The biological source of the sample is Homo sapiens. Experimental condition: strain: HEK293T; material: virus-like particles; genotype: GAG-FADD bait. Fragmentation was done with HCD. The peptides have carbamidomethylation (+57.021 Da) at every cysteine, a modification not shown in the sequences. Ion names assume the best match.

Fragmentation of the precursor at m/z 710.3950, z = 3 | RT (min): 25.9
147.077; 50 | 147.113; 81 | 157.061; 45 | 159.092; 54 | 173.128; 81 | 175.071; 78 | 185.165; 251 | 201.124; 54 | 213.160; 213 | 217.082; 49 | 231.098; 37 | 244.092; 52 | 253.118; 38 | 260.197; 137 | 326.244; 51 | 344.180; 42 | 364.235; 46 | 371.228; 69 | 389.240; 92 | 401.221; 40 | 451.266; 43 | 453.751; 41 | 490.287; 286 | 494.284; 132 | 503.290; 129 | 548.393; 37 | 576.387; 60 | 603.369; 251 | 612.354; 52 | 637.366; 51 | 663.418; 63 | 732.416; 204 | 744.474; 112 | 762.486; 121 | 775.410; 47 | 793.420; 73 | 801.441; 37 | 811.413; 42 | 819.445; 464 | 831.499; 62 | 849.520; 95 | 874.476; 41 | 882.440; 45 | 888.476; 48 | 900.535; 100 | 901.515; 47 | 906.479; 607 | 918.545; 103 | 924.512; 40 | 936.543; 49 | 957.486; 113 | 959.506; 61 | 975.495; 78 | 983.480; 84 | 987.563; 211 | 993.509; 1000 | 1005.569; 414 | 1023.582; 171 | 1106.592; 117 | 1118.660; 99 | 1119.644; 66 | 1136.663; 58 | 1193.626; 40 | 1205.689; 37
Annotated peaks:
int. SS-28	147.077
y1	147.113
int. SS-18	157.061
int. SL-28	173.128
int. SS	175.071
a2	185.165
int. SL	201.124
b2	213.160
int. SE	217.082
int. TE	231.098
y2	260.197
b3	326.244
int. ELT	344.180
int. LLH	364.235
y3-18	371.228
y3	389.240
y7-18(2+)	401.221
int. LLHS	451.266
y4	490.287
b10-18(2+)	503.290
a5	548.393
b5	576.387
y5	603.369
b12(2+)	612.354
b6	663.418
y6	732.416
b7-18	744.474
b7	762.486
y7-18	801.441
y7	819.445
b8	849.520
y8	906.479
b9-18	918.545
b9	936.543
y9-18	975.495
y9	993.509
b10-18	1005.569
b10	1023.582
y10	1106.592
b11-18	1118.660
b11	1136.663
y11	1193.626
b12-18	1205.689
Rank 1: LVLLHSVSSSLSSSELTELK
Assignment confidence: almost certain, 99%
Modifications: none
Molecular formula: C93H161N23O33
Theoretical neutral mass: 2128.1627 Da
Mass error: +0.2 ppm
Intensity explained: 81%
Order not fixed by the main ion series: L1-V2, L4-H5